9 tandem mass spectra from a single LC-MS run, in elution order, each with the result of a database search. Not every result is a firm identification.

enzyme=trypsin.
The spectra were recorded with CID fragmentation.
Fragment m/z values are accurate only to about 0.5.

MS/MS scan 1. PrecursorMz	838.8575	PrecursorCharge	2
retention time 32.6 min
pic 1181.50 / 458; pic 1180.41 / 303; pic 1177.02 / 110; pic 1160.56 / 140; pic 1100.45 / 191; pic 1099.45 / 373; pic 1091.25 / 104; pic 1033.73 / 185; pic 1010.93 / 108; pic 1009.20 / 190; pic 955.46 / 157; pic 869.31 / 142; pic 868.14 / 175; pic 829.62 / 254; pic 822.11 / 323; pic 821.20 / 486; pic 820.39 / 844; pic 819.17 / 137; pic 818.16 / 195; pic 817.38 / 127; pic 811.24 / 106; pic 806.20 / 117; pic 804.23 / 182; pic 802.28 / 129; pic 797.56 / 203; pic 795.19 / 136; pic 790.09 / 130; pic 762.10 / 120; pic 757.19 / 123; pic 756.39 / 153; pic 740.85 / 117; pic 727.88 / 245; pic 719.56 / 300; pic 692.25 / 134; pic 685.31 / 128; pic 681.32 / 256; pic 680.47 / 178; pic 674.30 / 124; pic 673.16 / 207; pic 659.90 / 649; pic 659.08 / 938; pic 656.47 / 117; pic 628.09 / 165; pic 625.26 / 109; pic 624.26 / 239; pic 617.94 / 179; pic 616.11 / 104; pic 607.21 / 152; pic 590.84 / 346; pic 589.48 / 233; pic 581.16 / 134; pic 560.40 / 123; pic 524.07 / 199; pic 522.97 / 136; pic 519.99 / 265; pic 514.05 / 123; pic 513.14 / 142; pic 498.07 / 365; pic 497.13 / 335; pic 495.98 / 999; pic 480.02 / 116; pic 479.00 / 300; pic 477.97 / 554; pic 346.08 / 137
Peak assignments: 1099.45 (y13); 829.62 (parent-H2O 2+); 1100.45 (y13 isotope); 955.46 (y11); 607.21 (y7); 811.24 (y9); 616.11 (b9-H2O)
Proposed sequence: SGGGGGGFGSSGGFGSSGSGR at M+1 (0.80)

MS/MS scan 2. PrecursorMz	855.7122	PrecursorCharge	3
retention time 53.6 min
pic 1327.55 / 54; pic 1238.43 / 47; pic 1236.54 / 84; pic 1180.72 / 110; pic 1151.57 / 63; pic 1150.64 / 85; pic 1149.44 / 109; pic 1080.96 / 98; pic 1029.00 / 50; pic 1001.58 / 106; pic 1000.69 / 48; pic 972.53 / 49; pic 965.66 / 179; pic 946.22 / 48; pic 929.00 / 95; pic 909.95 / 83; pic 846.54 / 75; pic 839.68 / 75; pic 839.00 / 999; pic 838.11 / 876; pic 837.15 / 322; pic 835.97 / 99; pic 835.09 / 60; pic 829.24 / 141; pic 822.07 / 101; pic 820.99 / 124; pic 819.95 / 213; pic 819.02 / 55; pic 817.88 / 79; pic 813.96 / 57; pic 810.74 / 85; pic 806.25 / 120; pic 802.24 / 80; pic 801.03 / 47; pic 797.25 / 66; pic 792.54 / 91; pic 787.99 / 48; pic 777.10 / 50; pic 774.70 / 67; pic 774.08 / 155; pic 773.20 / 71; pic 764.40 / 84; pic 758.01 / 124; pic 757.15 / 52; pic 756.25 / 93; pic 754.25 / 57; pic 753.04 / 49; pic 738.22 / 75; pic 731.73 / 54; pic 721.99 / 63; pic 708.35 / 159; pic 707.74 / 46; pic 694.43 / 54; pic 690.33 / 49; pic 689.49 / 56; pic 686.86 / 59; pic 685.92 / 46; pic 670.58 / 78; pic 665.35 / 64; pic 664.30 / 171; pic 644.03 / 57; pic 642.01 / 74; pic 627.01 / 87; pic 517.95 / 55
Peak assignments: 819.95 (y16-H2O 2+); 664.30 (y13 2+); 829.24 (y16 2+); 806.25 (b7); 1180.72 (b22 2+); 1149.44 (b10); 929.00 (y18 2+); 756.25 (y8); 1150.64 (b10 isotope); 764.40 (y15 2+); 1236.54 (b11); 738.22 (y8-H2O); 1327.55 (y13); 731.73 (b13 2+); 757.15 (y8 isotope); 972.53 (y10); 707.74 (y14 2+)
Proposed sequence: EVYEGEVTELSPEESESSTGGYGK at M+2 (0.90)

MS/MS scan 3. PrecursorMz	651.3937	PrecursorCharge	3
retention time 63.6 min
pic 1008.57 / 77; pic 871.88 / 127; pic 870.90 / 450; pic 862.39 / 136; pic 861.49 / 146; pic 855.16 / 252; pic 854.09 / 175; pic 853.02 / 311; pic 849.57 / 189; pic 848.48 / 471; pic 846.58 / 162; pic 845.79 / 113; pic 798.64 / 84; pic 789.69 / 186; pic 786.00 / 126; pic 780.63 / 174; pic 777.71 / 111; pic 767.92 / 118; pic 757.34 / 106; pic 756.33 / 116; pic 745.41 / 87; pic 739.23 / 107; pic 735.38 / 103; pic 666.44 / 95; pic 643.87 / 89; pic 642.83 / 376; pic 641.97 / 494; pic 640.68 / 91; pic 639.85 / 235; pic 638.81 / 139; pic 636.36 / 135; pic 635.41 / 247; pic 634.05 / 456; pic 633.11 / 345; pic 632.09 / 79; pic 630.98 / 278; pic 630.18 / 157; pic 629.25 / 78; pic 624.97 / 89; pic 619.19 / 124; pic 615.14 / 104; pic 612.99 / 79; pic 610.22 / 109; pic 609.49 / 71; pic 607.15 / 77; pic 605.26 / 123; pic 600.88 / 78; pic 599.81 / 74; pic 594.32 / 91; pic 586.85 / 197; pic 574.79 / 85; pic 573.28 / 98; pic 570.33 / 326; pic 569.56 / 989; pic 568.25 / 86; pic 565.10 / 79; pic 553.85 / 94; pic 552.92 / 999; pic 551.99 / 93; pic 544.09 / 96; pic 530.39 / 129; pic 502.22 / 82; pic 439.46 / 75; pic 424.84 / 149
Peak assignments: 552.92 (y10 2+); 569.56 (y5); 848.48 (b9); 855.16 (b17 2+); 586.85 (b12 2+); 849.57 (b9 isotope); 780.63 (y7); 424.84 (b9 2+); 530.39 (b11 2+); 735.38 (b8); 666.44 (y6); 798.64 (b16 2+); 609.49 (y11 2+)
Proposed sequence: VTIAHGGVIPNINPVLLPK (0.50) / VTIAHGGVLPNINPVLLPK (0.50)
Mass alone cannot separate the I and L versions.

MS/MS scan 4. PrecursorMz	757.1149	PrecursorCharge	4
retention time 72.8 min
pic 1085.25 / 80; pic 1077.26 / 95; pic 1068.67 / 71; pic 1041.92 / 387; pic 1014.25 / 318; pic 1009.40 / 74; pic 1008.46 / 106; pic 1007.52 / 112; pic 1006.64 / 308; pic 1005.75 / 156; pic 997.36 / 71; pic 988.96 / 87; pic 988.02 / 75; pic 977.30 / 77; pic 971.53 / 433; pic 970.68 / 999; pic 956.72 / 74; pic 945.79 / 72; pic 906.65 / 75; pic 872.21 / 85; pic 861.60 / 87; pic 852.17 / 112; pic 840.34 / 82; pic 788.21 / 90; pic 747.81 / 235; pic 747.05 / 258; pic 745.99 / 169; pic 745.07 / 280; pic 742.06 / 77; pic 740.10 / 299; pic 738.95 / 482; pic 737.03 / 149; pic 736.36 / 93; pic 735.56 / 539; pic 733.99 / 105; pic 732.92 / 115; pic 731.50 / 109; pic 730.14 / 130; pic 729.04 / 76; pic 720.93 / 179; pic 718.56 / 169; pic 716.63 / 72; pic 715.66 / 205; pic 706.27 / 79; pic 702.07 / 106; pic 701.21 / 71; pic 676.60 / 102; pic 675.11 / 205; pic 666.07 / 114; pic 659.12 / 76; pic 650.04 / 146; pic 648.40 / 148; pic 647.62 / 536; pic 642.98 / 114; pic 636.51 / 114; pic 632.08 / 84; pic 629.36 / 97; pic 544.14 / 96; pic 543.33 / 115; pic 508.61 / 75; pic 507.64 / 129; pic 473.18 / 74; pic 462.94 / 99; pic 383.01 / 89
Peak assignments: 970.68 (y18 2+); 647.62 (y18 3+); 1041.92 (y20 2+); 1014.25 (b11); 718.56 (y21 3+); 543.33 (b6); 1077.26 (y21 2+); 872.21 (b9)
Proposed sequence: EEAAAAEEAAAAPEAVLTLHADNFDDAIAK at M+1 (0.75)

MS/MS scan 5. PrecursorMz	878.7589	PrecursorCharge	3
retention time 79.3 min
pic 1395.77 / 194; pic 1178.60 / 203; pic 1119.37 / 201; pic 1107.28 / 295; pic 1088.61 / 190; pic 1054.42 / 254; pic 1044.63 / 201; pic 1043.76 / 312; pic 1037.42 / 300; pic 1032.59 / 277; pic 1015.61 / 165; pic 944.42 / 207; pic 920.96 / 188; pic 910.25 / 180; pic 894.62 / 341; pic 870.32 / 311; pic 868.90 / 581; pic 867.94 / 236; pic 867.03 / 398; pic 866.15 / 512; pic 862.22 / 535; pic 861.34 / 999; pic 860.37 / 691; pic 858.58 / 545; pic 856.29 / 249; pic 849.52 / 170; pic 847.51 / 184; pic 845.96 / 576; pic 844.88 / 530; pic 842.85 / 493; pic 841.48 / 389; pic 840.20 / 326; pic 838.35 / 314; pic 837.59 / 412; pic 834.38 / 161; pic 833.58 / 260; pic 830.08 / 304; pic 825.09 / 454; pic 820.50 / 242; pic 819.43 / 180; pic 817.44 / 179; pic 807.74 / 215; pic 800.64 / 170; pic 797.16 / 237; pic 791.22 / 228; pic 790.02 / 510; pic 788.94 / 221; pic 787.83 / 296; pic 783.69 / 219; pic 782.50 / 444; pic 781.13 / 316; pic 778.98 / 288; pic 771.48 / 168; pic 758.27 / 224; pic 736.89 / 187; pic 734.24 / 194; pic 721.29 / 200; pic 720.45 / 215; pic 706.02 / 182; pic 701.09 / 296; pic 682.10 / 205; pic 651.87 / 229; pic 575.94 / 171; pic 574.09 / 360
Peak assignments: 866.15 (b17 2+); 894.62 (y17 2+); 787.83 (y15 2+); 1032.59 (y9); 651.87 (b13 2+); 944.42 (y18 2+); 1119.37 (y10); 771.48 (y7-NH3)
Proposed sequence: ANLDDM(ox)AVLTGGQVISEDQGLDLDK at M+1 (0.75)

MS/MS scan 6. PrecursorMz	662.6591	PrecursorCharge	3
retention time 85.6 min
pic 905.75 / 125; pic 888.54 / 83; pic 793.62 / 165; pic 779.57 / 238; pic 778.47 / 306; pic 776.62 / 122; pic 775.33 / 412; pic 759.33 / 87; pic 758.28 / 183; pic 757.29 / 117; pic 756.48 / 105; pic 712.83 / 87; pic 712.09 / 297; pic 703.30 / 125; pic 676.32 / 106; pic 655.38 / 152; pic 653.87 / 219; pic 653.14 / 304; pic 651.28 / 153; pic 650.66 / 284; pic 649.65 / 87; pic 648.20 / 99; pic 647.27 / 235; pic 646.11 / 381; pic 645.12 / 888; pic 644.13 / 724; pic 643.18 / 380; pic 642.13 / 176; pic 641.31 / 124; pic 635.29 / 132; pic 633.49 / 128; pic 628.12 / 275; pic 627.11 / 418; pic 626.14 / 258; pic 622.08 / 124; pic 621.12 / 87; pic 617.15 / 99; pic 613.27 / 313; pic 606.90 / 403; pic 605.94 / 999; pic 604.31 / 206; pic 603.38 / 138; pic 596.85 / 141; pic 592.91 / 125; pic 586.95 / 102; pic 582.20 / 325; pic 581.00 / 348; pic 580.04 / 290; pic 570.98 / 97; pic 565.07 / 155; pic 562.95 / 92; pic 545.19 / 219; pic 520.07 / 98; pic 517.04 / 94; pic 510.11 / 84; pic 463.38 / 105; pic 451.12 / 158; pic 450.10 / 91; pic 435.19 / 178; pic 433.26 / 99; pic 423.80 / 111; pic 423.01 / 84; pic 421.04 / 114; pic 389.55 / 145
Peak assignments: 605.94 (y10 2+); 775.33 (b7); 778.47 (y6); 653.14 (b12 2+); 712.09 (y12 2+); 545.19 (b5-H2O); 604.31 (b11 2+); 435.19 (y3); 655.38 (y11 2+); 757.29 (b7-H2O); 676.32 (b6)
Proposed sequence: EGNFDLVGNNM(ox)PVFFIR at M+1 (0.99)

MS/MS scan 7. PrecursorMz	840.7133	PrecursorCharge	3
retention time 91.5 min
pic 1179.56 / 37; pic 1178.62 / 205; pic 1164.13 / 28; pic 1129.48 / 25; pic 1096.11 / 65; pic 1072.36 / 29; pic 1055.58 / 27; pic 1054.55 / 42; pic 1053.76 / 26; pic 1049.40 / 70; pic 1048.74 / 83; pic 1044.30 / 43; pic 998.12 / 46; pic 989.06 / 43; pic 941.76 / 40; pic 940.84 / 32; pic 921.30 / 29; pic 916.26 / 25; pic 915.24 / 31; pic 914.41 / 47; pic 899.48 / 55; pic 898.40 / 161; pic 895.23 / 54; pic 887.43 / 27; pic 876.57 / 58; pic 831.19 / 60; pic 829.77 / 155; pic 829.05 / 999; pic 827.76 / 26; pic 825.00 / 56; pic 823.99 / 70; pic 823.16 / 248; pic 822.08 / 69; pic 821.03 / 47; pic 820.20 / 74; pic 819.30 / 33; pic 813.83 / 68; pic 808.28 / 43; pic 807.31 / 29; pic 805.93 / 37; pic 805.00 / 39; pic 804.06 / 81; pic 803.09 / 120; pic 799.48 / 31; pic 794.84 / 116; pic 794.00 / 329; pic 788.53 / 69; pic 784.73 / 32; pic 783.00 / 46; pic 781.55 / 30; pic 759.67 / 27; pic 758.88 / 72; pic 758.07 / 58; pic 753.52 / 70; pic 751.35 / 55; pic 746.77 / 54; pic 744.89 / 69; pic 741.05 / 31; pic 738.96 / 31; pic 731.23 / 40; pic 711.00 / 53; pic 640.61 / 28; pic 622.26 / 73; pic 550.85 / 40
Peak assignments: 829.05 (y14-H2O 2+); 823.16 (b15-H2O 2+); 803.09 (b14 2+); 914.41 (y8); 731.23 (b7); 915.24 (y8 isotope)
Proposed sequence: AEDVQGMNVLTNFWGMDFTTDK at M+1 (0.30)

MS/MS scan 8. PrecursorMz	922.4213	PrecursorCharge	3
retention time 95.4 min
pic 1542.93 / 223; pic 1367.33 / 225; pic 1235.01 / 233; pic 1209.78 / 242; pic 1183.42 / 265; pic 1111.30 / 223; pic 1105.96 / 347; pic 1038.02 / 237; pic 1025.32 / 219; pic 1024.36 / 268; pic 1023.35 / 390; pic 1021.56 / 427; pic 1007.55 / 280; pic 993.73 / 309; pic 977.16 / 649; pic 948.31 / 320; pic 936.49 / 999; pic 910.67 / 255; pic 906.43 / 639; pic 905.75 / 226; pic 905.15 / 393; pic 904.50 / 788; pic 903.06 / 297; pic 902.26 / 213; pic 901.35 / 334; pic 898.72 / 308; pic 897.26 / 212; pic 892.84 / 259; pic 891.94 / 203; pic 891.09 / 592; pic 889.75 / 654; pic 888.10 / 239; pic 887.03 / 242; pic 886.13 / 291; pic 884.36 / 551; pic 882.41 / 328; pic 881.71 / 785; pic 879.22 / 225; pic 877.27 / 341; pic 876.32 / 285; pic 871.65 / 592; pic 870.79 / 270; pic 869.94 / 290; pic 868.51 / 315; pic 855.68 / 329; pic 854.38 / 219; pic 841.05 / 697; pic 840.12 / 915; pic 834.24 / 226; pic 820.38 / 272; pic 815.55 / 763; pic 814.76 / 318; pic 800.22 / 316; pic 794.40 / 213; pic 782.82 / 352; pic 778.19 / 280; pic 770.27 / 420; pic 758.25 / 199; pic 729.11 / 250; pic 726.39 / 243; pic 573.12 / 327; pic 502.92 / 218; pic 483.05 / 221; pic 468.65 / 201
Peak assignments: 936.49 (y8); 889.75 (y16 2+); 871.65 (b15 2+); 1023.35 (y9); 814.76 (b14 2+); 1024.36 (y9 isotope); 726.39 (y6); 468.65 (y8 2+)
Proposed sequence: YLMEFNSTPGDLMELSPLFSDDSR at M+1 (0.60)

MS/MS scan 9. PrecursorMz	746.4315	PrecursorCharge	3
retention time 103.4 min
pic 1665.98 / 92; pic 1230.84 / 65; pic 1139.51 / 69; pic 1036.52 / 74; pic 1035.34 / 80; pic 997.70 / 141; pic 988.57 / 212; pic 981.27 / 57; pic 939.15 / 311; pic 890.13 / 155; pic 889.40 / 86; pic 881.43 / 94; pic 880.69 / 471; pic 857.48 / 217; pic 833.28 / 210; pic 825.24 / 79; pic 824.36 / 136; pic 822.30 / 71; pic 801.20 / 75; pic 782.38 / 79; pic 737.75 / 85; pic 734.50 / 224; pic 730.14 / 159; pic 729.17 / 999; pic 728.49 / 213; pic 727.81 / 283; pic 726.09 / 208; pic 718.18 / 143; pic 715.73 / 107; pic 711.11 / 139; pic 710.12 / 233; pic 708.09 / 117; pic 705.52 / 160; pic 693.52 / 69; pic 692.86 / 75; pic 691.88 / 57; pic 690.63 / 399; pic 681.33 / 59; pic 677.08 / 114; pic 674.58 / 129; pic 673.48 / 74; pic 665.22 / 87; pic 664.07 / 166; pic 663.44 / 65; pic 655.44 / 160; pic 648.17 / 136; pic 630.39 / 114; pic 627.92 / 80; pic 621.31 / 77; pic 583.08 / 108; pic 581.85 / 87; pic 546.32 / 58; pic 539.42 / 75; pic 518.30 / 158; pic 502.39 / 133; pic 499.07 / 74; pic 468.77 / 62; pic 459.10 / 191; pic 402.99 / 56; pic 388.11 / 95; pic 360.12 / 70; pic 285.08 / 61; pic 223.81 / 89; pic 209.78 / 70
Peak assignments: 880.69 (b18-H2O 2+); 690.63 (b14 2+); 939.15 (b19 2+); 857.48 (y8); 988.57 (b20 2+); 833.28 (b17 2+); 459.10 (y4); 518.30 (b10 2+); 674.58 (b7-H2O); 889.40 (b18 2+); 782.38 (b16 2+); 621.31 (b6); 673.48 (y6); 360.12 (y3); 468.77 (b9 2+); 681.33 (b14-H2O 2+)
Proposed sequence: APLLIIAEDVSGEALATLVVNK at M+1 (0.90)